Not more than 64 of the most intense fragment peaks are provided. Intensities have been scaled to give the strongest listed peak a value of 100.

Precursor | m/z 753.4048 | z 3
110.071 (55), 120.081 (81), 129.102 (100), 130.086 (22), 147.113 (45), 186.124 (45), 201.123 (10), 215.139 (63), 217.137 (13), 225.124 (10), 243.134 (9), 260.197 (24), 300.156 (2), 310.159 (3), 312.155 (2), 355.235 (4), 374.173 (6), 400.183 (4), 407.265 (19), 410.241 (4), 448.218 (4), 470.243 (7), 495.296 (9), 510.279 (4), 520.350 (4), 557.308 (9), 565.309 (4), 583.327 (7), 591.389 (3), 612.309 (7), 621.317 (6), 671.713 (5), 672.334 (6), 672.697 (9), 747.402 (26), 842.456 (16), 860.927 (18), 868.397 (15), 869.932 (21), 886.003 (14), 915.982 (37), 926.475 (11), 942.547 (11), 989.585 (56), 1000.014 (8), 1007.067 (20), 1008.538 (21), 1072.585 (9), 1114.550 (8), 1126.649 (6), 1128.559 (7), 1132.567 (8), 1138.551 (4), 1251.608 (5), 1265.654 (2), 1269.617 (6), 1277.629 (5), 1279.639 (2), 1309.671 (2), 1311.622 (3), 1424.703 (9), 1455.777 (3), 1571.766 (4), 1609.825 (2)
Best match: EIGKFDLSQNHPLGMAIFLK - firm
PTMs: none; Theoretical neutral mass: 2257.1929 Da; Protein's organism: Homo sapiens; Cleavage: one end was not made by the enzyme; Order taken from the database: E1-I2, D6-L7, S8-N10, P12-M15
Explained peaks:
- imm. H, 110.071
- imm. F, 120.081
- y1-H2O+, 129.102
- y1-NH3+, 130.086
- y1+, 147.113
- int(GK), 186.124
- int(LS), 201.123
- a2+, 215.139
- b2-H2O+, 225.124
- b2+, 243.134
- y2+, 260.197
- b3+, 300.156
- y3+, 407.265
- b4-H2O+, 410.241
- int(GKFD), 448.218
- int(PLGMA), 470.243
- y9++, 495.296
- y4+, 520.350
- b5-H2O+, 557.308
- int(PLGMAI), 583.327
- y5+, 591.389
- b6-H2O+, 672.334
- y18+++, 672.697
- precursor-H2O+++, 747.402
- y15++, 842.456
- b16-H2O++, 860.927
- b16++, 869.932
- y16++, 915.982
- b17++, 926.475
- y9+, 989.585
- b18++, 1000.014
- y18++, 1008.538
- b10-H2O+, 1114.550
- y10+, 1126.649
- b10+, 1132.567
- b11-H2O+, 1251.608
- b11+, 1269.617
- y13+, 1455.777

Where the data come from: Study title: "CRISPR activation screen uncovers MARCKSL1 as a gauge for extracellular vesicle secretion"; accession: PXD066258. The analysed material came from Homo sapiens. The study asks how cells balance plasma membrane budding and late endosome fusion in extracellular vesicle release, following up a CRISPRa screen that identified MARCKSL1 as a regulator of CD63 surface display. These runs are gel bands from TurboID proximity biotinylation pull-downs used to find MARCKSL1 interaction partners in human cells. The protease used was trypsin. Which fragmentation method? HCD.